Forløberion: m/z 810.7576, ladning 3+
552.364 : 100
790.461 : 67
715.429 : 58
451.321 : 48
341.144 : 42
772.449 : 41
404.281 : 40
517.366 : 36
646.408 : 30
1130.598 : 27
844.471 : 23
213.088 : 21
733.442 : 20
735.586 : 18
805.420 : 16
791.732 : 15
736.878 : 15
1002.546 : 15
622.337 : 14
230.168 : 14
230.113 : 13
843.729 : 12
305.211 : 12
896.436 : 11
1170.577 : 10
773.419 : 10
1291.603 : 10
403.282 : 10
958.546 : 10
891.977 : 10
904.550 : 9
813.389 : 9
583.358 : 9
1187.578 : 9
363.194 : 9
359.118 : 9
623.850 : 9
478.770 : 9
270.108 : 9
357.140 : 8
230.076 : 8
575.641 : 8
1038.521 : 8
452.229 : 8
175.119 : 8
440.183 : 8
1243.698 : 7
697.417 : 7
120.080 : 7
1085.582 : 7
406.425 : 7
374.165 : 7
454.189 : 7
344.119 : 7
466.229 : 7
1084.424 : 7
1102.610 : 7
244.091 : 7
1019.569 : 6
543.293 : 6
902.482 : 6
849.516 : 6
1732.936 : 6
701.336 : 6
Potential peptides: {"[TMTpro]-VIESGPDQLNDNEYTK[TMTpro]": "99%"}
Matched intensity: 65%; Backbone bonds with an ion: 12 of 15; Source protein: [Pyruvate dehydrogenase [acetyl-transferring]]-phosphatase 1, mitochondrial (PDP1, Q9P0J1); Location: 368-383; Species: Homo sapiens; Observed mass: 2429.251 Da; Order not fixed by the main ion series: P6-D7, N10-N12
Matched peaks: 451.321 is y1, 552.364 is y2, 715.429 is y3, 844.471 is y4, 1187.578 is y7, 404.281 is b1, 517.366 is b2, 646.408 is b3, 733.442 is b4, 790.461 is b5, 1002.546 is b7, 1130.598 is b8, 1243.698 is b9, 697.417 is y3-H2O, 1170.577 is y7-NH3, 772.449 is b5-H2O, 1102.610 is a8, 213.088 is int(PD), 230.076 is int(ND), 244.091 is int(DQ), 270.108 is int(GPD), 341.144 is int(PDQ), 344.119 is int(NDN), 357.140 is int(SGPD), 359.118 is int(DNE), 305.211 is whole tag

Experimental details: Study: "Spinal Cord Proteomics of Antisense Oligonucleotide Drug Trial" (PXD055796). Taxon: Homo sapiens. Digestion protease: trypsin. Acquisition details: instrument Orbitrap Astral, fragmentation HCD.